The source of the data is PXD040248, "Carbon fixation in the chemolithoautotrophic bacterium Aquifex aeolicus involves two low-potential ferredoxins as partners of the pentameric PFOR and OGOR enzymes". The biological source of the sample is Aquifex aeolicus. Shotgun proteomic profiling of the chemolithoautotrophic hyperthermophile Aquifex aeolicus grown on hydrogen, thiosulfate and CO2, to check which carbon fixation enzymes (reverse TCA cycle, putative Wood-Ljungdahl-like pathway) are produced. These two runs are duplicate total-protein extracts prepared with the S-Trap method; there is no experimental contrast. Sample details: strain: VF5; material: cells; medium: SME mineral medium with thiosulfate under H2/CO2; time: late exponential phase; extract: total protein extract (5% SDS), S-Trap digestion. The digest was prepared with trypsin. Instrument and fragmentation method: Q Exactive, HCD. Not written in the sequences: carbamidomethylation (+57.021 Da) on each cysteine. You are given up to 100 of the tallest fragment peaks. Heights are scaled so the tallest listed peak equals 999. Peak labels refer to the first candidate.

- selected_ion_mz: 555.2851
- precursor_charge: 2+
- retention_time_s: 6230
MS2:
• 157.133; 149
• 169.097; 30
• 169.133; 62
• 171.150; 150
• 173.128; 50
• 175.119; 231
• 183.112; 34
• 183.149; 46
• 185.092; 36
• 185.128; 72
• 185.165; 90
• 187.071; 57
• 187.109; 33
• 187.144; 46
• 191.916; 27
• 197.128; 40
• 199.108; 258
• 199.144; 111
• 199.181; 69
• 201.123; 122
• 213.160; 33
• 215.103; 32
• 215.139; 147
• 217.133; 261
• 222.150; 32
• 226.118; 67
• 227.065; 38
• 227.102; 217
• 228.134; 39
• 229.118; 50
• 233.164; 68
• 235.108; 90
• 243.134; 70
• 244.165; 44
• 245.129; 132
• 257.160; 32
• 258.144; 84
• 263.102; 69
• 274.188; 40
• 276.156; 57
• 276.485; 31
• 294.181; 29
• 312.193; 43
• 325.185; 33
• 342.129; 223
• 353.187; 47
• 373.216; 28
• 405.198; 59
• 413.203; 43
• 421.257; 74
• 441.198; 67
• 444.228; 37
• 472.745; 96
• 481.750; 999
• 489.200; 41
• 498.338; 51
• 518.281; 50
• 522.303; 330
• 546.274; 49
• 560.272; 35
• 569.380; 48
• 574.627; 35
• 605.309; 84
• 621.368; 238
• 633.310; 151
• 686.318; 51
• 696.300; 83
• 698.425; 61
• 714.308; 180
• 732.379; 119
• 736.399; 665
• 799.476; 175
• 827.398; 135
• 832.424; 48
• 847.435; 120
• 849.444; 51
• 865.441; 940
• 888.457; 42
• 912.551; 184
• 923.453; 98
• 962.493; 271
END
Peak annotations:
- y1 +R, 175.119
- y2 +V, 274.188
- y3 +F, 421.257
- y4 +T, 522.303
- y5 +V, 621.368
- y6 +D, 736.399
- y7 +E, 865.441
- y8 +P, 962.493
- y8^2, 481.750
- b2 +FP, 245.129
- b4 +ED, 489.200
- y2-NH3, 257.160
- y7-H2O, 847.435
- y8-H2O^2, 472.745
- a2, 217.133
- p-H2O^2, 546.274
- internal VT-CO, 173.128
- internal VT-H2O, 183.112
- internal DV-CO, 187.109
- internal PE-CO, 199.108
- internal VT, 201.123
- internal DV, 215.103
- internal PE, 227.102
- internal PED, 342.129
- internal PEDV, 441.198
Putative IDs:
  FPEDVTFVR (near certain, 99%)
PTMs: none
Theoretical neutral mass: 1108.5553 Da
Intensity explained: 59%
Backbone bonds with an ion: 8 of 8
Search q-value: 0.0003
From protein: Uncharacterized protein (aq_644, O66885)
Species: Aquifex aeolicus
Residues whose order the peaks leave open: none